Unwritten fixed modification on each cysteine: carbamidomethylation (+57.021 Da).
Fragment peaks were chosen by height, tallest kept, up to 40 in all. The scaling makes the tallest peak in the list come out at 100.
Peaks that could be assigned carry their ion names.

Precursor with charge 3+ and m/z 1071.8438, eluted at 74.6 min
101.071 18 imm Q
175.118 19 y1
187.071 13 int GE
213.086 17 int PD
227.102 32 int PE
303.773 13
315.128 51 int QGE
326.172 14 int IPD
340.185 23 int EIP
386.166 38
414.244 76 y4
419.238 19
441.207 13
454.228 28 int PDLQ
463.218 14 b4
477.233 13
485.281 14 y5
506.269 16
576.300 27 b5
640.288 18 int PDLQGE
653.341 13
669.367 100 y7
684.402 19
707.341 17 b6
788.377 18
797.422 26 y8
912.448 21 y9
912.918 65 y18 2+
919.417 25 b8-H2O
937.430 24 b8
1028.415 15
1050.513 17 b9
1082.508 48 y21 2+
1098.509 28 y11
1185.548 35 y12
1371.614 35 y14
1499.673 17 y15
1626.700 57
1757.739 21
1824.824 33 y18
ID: AVEYLMTEIPEIPDLQGESGEDQPSAPAAR
ID confidence: 0.99
PTMs: none | Molecular formula: C138H217N35O51S | Monoisotopic mass: 3212.5183 Da | Precursor mass error: -2.7 ppm | Intensity explained: 77% | Precursor neutral mass: 3212.510 Da | Stretches of unproven order: A1-Y4, T7-E8, P10-I12, P13-L15, G17-E18, G20-E21, P24-S25, P27-A29

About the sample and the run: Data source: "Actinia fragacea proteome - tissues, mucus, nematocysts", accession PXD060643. Sampled organism(s): Actinia fragacea. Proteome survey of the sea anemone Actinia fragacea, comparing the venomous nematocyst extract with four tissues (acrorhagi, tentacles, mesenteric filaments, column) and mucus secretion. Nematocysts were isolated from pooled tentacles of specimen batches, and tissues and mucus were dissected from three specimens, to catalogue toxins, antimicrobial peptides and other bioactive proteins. Sample details: extract: SDT buffer protein extract, trypsin digest. Digestion protease: trypsin. The data come from Q Exactive HF.